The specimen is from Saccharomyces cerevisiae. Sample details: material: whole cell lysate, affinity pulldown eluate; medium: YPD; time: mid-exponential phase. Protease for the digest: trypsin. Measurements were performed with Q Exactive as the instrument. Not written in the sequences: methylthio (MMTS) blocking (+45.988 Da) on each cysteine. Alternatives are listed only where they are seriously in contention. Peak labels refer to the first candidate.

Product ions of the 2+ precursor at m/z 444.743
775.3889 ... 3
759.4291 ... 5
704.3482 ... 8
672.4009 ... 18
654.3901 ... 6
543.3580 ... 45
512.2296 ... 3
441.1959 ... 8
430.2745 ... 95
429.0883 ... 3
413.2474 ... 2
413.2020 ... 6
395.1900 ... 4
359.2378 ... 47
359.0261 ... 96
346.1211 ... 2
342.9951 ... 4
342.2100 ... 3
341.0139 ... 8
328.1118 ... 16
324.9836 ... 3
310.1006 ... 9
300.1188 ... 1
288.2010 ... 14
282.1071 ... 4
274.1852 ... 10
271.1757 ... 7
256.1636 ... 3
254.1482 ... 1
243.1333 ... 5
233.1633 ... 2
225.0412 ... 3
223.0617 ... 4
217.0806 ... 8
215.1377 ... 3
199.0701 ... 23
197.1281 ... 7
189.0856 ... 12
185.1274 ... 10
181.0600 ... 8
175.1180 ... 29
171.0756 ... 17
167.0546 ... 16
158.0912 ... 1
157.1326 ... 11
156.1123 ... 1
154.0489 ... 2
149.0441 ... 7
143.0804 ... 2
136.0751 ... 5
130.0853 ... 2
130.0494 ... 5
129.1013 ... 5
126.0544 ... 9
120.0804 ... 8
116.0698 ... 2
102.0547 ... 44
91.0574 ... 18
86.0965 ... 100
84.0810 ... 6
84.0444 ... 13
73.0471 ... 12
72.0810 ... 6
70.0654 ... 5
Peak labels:
175.1180 y1 +R
288.2010 y2 +I
359.2378 y3 +A
430.2745 y4 +A
543.3580 y5 +L
672.4009 y6 +E
759.4291 y7 +S
217.0806 b2 +ES
346.1211 b3 +E
158.0912 y1-NH3
271.1757 y2-NH3
342.2100 y3-NH3
413.2474 y4-NH3
654.3901 y6-H2O
199.0701 b2-H2O
328.1118 b3-H2O
441.1959 b4-H2O
512.2296 b5-H2O
102.0547 a1
189.0856 a2
143.0804 int(AA)
157.1326 int(LA-CO)
185.1274 int(LA)
215.1377 int(EL-CO)
243.1333 int(EL)
256.1636 int(LAA)
84.0444 imm E-H2O
86.0965 imm L/I
Peptide: ESELAAIR
Assignment confidence: 99%
Chemical formula: C37H65N11O14
Calculated monoisotopic mass: 887.4712 Da
Intensity explained: 63%
Bond coverage: 7 of 7
Species: Saccharomyces cerevisiae
Neutral mass: 887.471 Da